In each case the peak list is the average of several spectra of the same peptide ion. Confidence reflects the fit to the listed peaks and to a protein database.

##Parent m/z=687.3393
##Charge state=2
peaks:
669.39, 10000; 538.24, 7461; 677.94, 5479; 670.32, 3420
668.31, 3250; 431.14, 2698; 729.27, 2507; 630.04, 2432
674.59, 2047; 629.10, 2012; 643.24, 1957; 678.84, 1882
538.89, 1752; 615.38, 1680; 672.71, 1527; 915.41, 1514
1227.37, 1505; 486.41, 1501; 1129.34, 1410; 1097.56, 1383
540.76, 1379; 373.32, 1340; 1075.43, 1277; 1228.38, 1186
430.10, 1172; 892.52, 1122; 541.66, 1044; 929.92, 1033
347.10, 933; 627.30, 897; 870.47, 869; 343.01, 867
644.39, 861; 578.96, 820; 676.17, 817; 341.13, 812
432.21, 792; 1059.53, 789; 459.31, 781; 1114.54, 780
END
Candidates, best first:
#1 SINS(ph)YNEILIK (0.98)
Modifications: phosphorylation on S4
Formula: C58H97N14O22P
Monoisotopic mass: 1372.6639 Da
Bonds covered: 8 of 10
What each peak is: 373.32 y(3), 486.41 y(4), 538.24 y(9)-H3PO4 2+, 615.38 y(5), 627.30 b(5)-H2O, 677.94 p-H2O 2+, 729.27 y(6), 892.52 y(7), 1059.53 y(8), 1075.43 y(9)-H3PO4, 1097.56 b(9)-NH3, 1114.54 b(9), 1227.37 b(10), 1228.38 b(10) isotope

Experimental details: The origin of the sample is Plasmodium falciparum. Ions fragmented via CID. Low-resolution MS/MS; allow 0.5 m/z on fragment masses.